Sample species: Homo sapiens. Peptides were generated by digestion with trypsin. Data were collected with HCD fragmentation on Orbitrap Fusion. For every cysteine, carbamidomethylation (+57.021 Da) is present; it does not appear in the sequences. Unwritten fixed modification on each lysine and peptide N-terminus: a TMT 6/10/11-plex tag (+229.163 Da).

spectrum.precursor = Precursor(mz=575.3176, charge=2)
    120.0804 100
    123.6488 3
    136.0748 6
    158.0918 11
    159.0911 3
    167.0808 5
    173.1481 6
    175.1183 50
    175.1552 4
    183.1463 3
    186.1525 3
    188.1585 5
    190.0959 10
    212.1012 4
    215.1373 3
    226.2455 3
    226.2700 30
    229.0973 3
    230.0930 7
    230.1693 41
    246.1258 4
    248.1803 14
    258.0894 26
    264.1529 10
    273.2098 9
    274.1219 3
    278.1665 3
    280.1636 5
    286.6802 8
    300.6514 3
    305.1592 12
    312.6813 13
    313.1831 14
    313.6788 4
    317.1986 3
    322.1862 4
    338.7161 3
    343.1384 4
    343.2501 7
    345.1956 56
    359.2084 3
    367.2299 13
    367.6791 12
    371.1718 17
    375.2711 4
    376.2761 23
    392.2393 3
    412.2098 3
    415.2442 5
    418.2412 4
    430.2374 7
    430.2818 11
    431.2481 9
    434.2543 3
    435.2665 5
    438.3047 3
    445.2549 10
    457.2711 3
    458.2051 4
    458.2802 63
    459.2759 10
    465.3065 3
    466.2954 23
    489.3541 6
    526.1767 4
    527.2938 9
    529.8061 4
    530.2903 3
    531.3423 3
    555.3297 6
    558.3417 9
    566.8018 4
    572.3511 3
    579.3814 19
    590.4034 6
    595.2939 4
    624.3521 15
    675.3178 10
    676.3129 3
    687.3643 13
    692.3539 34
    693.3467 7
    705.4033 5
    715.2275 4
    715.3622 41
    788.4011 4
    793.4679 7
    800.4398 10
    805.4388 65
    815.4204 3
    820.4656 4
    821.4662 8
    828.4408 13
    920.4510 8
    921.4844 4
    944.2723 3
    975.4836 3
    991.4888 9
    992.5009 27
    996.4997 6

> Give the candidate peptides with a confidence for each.
DIPCIFR
Probability: 99%

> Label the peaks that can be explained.
175.1183 [y1], 322.1862 [y2], 435.2665 [y3], 595.2939 [y4], 692.3539 [y5], 805.4388 [y6], 345.1956 [b1], 458.2802 [b2], 555.3297 [b3], 715.3622 [b4], 828.4408 [b5], 158.0918 [y1-NH3], 305.1592 [y2-NH3], 418.2412 [y3-NH3], 675.3178 [y5-NH3], 788.4011 [y6-NH3], 317.1986 [a1], 430.2818 [a2], 687.3643 [a4], 566.8018 [prec-NH3++], 230.0930 [internal PC-CO], 246.1258 [internal CI-CO], 258.0894 [internal PC], 274.1219 [internal CI], 371.1718 [internal IPC], 120.0804 [imm F], 230.1693 [whole tag]

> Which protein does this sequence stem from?
Serine/threonine-protein kinase MRCK alpha (CDC42BPA, Q5VT25), residues 1158 to 1164; the same sequence is also encoded elsewhere (other genes: 1).

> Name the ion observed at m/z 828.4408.
m/z 828.4408, ion b5, the first 5 residues (DIPCI), charge 1+.

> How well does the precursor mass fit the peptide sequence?
Error in ppm: -0.7 (calculated m/z 575.3180).

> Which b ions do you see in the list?
b1, b2, b3, b4 and b5.